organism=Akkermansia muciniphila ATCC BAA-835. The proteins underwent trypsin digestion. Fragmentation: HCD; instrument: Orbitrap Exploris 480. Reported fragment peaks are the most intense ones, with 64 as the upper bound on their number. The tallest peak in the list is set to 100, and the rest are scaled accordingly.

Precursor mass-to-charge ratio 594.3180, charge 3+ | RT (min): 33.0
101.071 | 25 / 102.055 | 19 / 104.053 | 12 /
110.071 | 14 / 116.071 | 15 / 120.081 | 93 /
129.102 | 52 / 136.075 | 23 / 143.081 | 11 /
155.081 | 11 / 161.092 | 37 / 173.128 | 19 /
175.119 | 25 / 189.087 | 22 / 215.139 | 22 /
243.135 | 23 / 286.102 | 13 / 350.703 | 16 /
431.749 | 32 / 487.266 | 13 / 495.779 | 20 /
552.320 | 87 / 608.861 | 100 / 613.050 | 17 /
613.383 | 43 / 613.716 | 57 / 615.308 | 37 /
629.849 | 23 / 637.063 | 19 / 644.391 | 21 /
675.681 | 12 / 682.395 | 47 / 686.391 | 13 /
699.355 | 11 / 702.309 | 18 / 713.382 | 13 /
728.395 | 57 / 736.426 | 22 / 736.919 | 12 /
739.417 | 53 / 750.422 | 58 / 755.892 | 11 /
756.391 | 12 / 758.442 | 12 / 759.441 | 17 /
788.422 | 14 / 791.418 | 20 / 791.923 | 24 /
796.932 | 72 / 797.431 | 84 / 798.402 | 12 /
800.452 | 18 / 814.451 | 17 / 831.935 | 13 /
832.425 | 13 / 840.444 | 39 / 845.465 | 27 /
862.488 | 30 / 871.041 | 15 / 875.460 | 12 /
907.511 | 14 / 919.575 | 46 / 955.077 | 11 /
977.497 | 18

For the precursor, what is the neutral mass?
The value is 1779.932 Da, the product of (m/z − 1.00728) and 3.

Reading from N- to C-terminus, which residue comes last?
Arginine (R).

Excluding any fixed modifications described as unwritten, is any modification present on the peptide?
No modification to report.

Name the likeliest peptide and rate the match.
#1 TSDNFILQPVFSTRR 0.99

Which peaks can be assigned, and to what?
- y10(2+), 608.86
- immonium F, 120.08
- y9(2+), 552.32
- y13(2+) 13C, 797.43
- y13(2+), 796.93
- y12(2+), 739.42
- y11(2+), 682.40
- y14(2+), 840.44
- a2, 161.09
- y7(2+), 431.75
- y7, 862.49
- y7-17, 845.47
- y1, 175.12
- immonium Q, 101.07
- b2, 189.09
- y8(2+), 495.78
- y13-17(2+), 788.42
- b3-18, 286.10
- y8-17(2+), 487.27
- y14-17(2+), 831.94

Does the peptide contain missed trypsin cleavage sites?
Yes, 1; the enzyme did not cut after R14.

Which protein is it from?
Type II and III secretion system protein (Amuc_1638, B2UM14), residues 722 to 736.

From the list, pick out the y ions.
y1, y7, y8, y9, y10, y11, y12, y13 and y14.